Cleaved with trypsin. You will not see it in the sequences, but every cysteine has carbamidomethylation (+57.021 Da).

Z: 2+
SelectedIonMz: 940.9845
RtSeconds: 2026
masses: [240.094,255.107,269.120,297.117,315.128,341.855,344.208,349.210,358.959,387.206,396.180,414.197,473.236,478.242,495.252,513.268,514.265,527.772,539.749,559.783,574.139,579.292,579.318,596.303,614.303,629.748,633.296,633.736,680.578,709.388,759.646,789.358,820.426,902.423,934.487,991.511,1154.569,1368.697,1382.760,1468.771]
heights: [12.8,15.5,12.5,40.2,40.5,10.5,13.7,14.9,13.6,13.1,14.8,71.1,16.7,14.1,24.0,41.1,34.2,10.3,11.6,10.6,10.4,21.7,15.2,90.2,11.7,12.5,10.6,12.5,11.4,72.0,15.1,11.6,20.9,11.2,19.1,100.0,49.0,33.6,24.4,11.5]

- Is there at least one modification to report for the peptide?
  Yes, it bears acetylation on the N-terminus.

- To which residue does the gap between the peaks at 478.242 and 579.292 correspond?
  It works out to 101.050, which fits threonine (T) (residue mass 101.048).

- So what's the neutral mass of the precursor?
  1879.954 Da, obtained as 2 × (m/z − 1.00728).

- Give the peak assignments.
  349.21 -> y3 | 478.24 -> y4 | 579.29 -> y5 | 820.43 -> y8 | 934.49 -> y9 | 991.51 -> y10 | 1154.57 -> y11 | 1368.70 -> y13 | 315.13 -> b4 | 414.20 -> b5 | 513.27 -> b6 | 614.30 -> b7 | 240.09 -> b3-H2O | 297.12 -> b4-H2O | 396.18 -> b5-H2O | 495.25 -> b6-H2O | 596.30 -> b7-H2O | 709.39 -> b8-H2O

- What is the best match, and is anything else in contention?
  1) [+42.0106]-AGSGVVTLYGNGALTETTK: 99%